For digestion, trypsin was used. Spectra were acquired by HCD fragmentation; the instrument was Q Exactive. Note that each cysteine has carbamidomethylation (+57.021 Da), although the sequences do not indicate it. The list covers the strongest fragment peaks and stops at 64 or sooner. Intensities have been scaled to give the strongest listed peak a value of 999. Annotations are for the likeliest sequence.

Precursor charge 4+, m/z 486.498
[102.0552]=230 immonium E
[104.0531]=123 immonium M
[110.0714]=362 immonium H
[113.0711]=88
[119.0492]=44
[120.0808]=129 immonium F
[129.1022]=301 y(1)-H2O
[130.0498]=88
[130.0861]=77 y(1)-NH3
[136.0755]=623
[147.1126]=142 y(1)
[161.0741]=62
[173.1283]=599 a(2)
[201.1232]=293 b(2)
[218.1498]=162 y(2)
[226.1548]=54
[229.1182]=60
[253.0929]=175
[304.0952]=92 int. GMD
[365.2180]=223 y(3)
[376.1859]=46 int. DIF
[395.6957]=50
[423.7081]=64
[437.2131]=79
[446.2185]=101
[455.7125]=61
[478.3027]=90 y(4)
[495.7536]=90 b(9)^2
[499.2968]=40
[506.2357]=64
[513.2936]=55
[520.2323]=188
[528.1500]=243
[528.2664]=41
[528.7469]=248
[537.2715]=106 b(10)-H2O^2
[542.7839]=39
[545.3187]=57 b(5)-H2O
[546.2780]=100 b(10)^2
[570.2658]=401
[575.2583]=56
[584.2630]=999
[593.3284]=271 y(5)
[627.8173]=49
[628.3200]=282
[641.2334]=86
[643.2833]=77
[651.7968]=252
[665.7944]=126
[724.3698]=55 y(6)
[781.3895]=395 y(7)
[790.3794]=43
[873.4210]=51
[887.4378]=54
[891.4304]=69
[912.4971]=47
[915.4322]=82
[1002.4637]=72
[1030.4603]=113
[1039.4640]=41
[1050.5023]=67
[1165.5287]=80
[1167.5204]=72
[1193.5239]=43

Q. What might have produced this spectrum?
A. LSPKHPESNTAGMDIFAK
How sure: 0.99